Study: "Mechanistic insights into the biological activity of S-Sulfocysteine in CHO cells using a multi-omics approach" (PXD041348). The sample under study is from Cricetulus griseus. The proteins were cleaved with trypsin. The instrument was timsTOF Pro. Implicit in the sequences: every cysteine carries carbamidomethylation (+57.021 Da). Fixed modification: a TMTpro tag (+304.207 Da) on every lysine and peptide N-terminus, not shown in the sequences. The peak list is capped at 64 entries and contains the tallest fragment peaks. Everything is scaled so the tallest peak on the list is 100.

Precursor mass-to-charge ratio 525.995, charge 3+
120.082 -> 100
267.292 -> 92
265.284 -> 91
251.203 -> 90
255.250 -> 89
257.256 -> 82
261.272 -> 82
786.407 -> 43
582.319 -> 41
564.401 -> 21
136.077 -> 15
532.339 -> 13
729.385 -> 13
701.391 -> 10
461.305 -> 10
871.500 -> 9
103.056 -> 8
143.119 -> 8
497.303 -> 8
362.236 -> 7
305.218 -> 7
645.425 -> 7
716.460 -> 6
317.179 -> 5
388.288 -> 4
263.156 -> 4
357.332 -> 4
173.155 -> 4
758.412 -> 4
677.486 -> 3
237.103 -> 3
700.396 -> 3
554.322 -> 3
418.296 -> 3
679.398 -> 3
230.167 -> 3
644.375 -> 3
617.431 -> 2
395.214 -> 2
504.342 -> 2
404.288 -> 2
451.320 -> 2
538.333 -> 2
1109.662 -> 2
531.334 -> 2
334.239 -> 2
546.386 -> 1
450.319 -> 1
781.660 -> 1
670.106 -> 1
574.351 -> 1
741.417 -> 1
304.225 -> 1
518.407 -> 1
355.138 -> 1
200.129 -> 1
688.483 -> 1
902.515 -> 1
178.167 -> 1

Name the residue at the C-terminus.
L/I = leucine or isoleucine.

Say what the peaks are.
564.401 -> y2 +KL | 677.486 -> y3 +I | 362.236 -> b1 +G | 582.319 -> b3 +YG | 729.385 -> b4 +F | 786.407 -> b5 +G | 334.239 -> a1 | 497.303 -> a2 | 554.322 -> a3 | 701.391 -> a4 | 758.412 -> a5 | 120.082 -> imm F | 136.077 -> imm Y

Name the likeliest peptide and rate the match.
  GYGFGLIKL - 0.99

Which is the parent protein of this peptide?
Non-selective voltage-gated ion channel VDAC1 (I79_004334, G3H2C6), residues 21 to 29 (not unique: other genes encoding it, 7).

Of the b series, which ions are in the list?
b1, b3, b4 and b5.